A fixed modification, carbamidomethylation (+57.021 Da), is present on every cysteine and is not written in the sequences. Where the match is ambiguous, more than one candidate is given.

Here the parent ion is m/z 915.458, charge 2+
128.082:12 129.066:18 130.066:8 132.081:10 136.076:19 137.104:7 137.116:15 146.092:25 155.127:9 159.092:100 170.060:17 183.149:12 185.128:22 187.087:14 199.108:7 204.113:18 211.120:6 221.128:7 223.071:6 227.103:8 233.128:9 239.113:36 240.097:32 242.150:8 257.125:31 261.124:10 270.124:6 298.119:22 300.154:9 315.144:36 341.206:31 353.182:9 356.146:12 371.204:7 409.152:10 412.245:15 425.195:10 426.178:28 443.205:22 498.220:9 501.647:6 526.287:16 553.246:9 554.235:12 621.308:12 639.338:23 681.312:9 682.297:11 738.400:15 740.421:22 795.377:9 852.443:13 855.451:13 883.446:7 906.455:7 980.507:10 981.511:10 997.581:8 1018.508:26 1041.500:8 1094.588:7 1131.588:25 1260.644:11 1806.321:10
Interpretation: QQWQQLYDTLNAWK(+8)
ID confidence: almost certain, 99%
Backbone bonds with an ion: 10 of 13; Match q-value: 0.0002; Taxon: Homo sapiens; Order taken from the database: T9-L10
Matched peaks:
136.076 → immonium Y
137.116 → y1-H2O+
155.127 → y1+
159.092 → immonium W
239.113 → b2-H2O+
240.097 → b2-NH3+
242.150 → int. QL
257.125 → b2+
315.144 → int. QW
341.206 → y2+
412.245 → y3+
425.195 → b3-H2O+
426.178 → b3-NH3+
443.205 → b3+
526.287 → y4+
553.246 → b4-H2O+
554.235 → b4-NH3+
681.312 → b5-H2O+
682.297 → b5-NH3+
740.421 → y6+
795.377 → b6-NH3+
855.451 → y7+
906.455 → parent-H2O++
1018.508 → y8+
1131.588 → y9+

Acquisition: The sample was taken from Homo sapiens. Recorded for this sample: strain: HEK293; material: cells; extract: streptavidin pulldown; silac mix: light naive cells vs heavy SBP-tagged eIF4A1-expressing cells. The sample was digested using trypsin. Acquired on Q Exactive.